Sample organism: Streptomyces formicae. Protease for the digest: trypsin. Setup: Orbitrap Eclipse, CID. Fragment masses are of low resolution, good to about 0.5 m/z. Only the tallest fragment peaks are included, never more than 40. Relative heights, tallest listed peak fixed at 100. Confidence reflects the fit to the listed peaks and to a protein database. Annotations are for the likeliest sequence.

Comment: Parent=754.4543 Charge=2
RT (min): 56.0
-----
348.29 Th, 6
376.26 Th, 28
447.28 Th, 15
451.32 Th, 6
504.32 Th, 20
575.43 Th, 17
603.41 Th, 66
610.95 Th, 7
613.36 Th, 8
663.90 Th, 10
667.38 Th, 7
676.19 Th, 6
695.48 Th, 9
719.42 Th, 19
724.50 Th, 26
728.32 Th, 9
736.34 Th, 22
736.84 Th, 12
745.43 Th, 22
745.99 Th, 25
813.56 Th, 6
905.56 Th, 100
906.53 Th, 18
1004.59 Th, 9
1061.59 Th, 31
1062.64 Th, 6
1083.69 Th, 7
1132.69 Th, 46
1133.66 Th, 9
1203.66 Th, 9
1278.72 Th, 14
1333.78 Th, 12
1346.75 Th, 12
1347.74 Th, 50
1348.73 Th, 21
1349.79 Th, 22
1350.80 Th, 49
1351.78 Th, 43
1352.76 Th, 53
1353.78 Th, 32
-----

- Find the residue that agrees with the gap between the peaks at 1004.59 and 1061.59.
  Gap: 57.00 | Match: glycine (G) | Residue mass: 57.02

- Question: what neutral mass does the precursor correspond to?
  Take the m/z, subtract 1.00728, multiply what remains by 2, and you get 1506.894 Da.

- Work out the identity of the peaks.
    695.48 y6
  905.56 y8 +PI
  1004.59 y9 +V
  1061.59 y10 +G
  1132.69 y11 +A
  376.26 b1 +(tmtpro)-A
  447.28 b2 +A
  504.32 b3 +G
  603.41 b4 +V
  813.56 b6 +PI
  1083.69 b9 +AQA
  610.95 b10(2+) +H
  1333.78 b11 +L
  667.38 b11(2+)
  1203.66 b10-NH3
  348.29 a1
  575.43 a4
  745.43 precursor-H2O(2+)
  906.53 y8 M+1
  1062.64 y10 M+1
  1133.66 y11 M+1

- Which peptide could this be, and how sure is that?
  {"(tmtpro)-AAGVPIAQAHLR": 0.99}

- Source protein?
  2-oxoglutarate oxidoreductase, alpha subunit (KY5_4744c, A0A291QDR7), residues 564 to 575.

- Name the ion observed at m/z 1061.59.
  m/z 1061.59 is identified as y10, representing the last 10 residues (GVPIAQAHLR), charge 1+.

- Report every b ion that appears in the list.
  b1, b2, b3, b4, b6, b9, b10 and b11.